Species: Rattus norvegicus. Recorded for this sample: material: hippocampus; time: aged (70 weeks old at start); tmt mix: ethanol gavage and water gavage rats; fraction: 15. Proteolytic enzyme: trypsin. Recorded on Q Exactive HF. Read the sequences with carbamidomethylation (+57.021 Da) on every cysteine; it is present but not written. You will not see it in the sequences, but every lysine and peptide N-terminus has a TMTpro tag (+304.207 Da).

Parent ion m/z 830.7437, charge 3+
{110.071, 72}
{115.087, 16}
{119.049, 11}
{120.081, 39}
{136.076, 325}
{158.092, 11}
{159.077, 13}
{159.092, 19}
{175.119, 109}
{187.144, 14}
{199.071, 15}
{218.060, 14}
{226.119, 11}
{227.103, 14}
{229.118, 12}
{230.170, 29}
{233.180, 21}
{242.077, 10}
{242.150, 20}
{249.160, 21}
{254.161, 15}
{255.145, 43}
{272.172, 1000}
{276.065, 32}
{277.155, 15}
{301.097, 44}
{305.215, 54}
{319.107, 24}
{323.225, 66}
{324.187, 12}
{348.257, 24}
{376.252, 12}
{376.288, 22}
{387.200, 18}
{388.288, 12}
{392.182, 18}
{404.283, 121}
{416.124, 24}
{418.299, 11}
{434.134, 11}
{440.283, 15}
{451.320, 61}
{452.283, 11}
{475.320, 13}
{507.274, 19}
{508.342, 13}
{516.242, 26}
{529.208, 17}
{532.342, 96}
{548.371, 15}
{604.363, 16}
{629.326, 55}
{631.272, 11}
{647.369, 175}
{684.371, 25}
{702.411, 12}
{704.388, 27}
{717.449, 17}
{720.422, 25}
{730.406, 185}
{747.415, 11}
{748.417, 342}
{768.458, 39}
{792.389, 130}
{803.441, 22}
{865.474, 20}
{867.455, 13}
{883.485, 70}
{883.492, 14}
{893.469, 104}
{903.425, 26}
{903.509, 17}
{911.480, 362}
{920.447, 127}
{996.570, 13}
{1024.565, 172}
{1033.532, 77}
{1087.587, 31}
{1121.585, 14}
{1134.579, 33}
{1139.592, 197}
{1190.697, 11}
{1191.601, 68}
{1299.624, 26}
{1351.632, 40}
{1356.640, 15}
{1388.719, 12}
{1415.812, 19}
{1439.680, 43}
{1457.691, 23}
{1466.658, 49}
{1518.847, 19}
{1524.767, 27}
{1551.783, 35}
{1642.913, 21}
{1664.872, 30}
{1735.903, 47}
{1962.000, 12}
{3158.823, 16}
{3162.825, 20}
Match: VQDTYLDCGTLQYLEDPR [0.99]
Modified residues: only the fixed ones; Formula: C102[13C]7H169N25[15N]2O37S; Theoretical neutral mass: 2489.2069 Da; Share of listed intensity explained: 80%; Backbone bonds with an ion: 17 of 17; Precursor neutral mass: 2489.209 Da; Residues whose order the peaks leave open: none
Peak annotations: 136.076 imm Y, 158.092 y1-NH3, 159.077 internal GT, 175.119 y1, 218.060 internal CG, 229.118 internal LD, 242.150 internal LQ, 249.160 internal YL-CO, 254.161 y2-H2O, 255.145 y2-NH3, 272.172 y2, 276.065 internal DC, 277.155 internal YL, 301.097 internal CGT-H2O, 305.215 intact tag, 319.107 internal CGT, 376.288 a1, 387.200 y3, 392.182 internal YLD, 404.283 b1, 434.134 internal DCGT, 516.242 y4, 532.342 b2, 629.326 y5, 647.369 b3, 720.422 a4, 730.406 b4-H2O, 748.417 b4, 792.389 y6, 883.485 a5, 893.469 b5-H2O, 903.425 y7-NH3, 911.480 b5, 920.447 y7, 996.570 a6, 1024.565 b6, 1033.532 y8, 1121.585 b7-H2O, 1134.579 y9, 1139.592 b7, 1191.601 y10, 1299.624 b8, 1351.632 y11, 1356.640 b9, 1439.680 b10-H2O, 1457.691 b10, 1466.658 y12